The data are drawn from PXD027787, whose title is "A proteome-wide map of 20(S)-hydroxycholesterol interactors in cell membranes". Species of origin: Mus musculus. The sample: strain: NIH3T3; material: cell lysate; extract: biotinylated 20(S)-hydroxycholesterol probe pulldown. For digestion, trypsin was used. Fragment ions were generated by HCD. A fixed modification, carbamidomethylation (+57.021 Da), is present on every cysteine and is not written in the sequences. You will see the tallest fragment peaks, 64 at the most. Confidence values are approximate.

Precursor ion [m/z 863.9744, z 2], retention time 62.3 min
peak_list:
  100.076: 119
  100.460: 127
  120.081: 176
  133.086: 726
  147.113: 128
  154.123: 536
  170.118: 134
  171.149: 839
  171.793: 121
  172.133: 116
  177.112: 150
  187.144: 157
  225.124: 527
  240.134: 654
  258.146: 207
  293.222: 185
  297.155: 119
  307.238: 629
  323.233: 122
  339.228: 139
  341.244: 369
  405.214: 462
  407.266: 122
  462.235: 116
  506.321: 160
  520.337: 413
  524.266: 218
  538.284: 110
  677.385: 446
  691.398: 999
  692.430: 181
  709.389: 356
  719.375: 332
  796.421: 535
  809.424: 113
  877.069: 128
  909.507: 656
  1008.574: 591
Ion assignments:
ion	m/z
y9	909.507
b2-H2O	240.134
y10	1008.574
y8	796.421
b3	405.214
y7	709.389
b6	719.375
b2	258.146
imm F	120.081
y1	147.113
y3	407.266
int(LFSN)	462.235
Ranked matches:
  [Carbamyl]-TLFSNIVLSGGSTLFK - good, 90%
Modifications: carbamylation on the N-terminus | Formula: C79H127N19O24 | Explained intensity: 35% | Bond coverage: 8 of 15 | Measured neutral mass: 1725.934 Da